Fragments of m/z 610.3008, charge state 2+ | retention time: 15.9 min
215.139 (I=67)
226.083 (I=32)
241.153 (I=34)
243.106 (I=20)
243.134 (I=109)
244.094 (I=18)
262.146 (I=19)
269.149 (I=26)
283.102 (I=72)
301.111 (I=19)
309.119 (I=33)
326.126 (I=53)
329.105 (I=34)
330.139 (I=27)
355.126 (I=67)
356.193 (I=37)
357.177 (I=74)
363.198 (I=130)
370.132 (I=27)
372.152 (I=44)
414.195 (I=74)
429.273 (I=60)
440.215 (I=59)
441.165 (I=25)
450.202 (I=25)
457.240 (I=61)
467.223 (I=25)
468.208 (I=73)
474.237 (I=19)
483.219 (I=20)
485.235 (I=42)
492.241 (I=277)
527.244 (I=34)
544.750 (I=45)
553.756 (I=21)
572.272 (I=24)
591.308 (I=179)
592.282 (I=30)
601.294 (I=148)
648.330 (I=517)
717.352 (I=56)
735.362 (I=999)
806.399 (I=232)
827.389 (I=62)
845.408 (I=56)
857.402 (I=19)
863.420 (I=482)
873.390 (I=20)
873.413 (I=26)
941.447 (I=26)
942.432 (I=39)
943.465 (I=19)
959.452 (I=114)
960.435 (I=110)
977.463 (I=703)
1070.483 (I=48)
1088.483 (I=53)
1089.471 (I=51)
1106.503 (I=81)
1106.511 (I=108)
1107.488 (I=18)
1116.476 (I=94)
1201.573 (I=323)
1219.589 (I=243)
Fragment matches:
215.14 → a2
226.08 → internal EN-H2O
243.13 → b2
244.09 → internal EN
283.10 → internal ENG-H2O
301.11 → internal ENG
330.14 → internal NGAS
357.18 → b3
363.20 → y3
372.15 → internal ENGA
414.20 → b4
457.24 → a5
467.22 → b5-H2O
468.21 → b5-NH3
485.24 → b5
492.24 → y4
544.75 → y11-H2O++
553.76 → y11++
572.27 → b6
591.31 → y5
601.29 → parent-H2O++
648.33 → y6
717.35 → y7-H2O
735.36 → y7
806.40 → y8
845.41 → y9-H2O
857.40 → b9
863.42 → y9
959.45 → y10-H2O
960.44 → y10-NH3
977.46 → y10
1089.47 → y11-NH3
1106.50 → y11
1219.59 → parent
Potential peptides:
1. LENGASGVETSR 99%
Theoretical neutral mass: 1218.5840 Da
Explained intensity: 78%
Bond coverage: 9 of 11
Observed mass: 1218.587 Da

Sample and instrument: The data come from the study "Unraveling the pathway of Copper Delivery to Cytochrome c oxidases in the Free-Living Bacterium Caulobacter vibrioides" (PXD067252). organism=Caulobacter vibrioides NA1000. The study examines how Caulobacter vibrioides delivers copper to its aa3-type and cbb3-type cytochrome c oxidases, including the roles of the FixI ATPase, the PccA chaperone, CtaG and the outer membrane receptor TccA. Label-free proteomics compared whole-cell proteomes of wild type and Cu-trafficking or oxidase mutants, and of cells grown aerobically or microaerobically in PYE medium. Washed cell pellets lysed by pressure disruption with 0.01% SDS; FASP with DTT/iodoacetamide and overnight trypsin digestion; nanoElute C18 25 cm nano-LC coupled to timsTOF Pro, DDA-PASEF, Mascot search. Recorded for this sample: strain: NA1000; material: whole cells. enzyme=trypsin. Which instrument? timsTOF Pro.